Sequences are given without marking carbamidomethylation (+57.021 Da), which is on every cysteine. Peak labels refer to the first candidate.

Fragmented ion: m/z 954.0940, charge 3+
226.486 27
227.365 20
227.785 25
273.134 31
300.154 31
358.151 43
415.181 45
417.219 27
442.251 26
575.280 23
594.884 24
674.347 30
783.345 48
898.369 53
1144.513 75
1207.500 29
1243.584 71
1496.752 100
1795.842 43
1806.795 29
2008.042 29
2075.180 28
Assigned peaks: a2 273.134 | b3 358.151 | y3 417.219 | y6 783.345 | y7 898.369 | y9 1144.513 | y10 1243.584 | y16 1795.842
Peptide matches: {"NWGEGWGFMPNGNAVVFVDNHDNQR": "90%"}
Modified residues: none
Molecular formula: C126H174N38O38S
Theoretical neutral mass: 2859.2572 Da
Mass error: +1.0 ppm
Cleavages seen: 7 of 24
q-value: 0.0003
Neutral mass: 2859.260 Da
Order not fixed by the main ion series: N1-G3, E4-M9, P10-V15, F17-V18, N20-D22, N23-R25

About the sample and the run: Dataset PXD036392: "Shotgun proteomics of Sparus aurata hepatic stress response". Organism(s): Sparus aurata. Label-free shotgun proteomics of gilthead seabream liver to characterise the hepatic stress response. Three separate trials (overcrowding, repeated net handling with air exposure, and hypoxia) each compared a control group with a challenged group in triplicate tanks, with two fish sampled per tank. Sample conditions: material: liver; trial: hypoxia; time: 48 h. Proteins were proteolysed with trypsin. Run on Q Exactive.